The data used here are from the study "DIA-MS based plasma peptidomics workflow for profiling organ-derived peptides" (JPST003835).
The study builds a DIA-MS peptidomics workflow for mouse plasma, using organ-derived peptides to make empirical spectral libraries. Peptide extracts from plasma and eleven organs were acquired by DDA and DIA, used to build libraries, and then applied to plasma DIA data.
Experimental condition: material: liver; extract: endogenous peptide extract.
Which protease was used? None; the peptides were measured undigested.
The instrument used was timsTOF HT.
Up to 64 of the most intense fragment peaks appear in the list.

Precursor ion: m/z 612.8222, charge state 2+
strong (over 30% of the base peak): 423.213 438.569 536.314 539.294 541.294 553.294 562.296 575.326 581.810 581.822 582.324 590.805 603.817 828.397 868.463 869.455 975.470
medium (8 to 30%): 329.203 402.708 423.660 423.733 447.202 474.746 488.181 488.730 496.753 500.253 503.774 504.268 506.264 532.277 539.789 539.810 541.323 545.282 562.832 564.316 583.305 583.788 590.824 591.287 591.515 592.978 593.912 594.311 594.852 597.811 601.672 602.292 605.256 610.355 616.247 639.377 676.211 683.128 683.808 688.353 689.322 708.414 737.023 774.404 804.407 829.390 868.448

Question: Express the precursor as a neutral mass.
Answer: Multiplying (m/z − 1.00728) by 2 gives a neutral mass of 1223.630 Da.

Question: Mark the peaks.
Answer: 536.314: y4, 868.448: y8, 541.294: y10++ +GR, 602.292: b6, 689.322: b7 +S, 423.213: b8++ +R, 496.753: b9++ +F, 553.294: b10++ +L, 503.774: y9-H2O++, 504.268: y9-NH3++, 532.277: y10-H2O++, 828.397: b8-NH3, 975.470: b9-NH3, 603.817: prec-H2O++

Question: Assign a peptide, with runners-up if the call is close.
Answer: (+42.01)-TGRGTSSRFLT
Estimated confidence: very strong, 99%

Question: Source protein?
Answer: Large ribosomal subunit protein mL43 (Mrpl43, Q99N89), residues 2 to 12.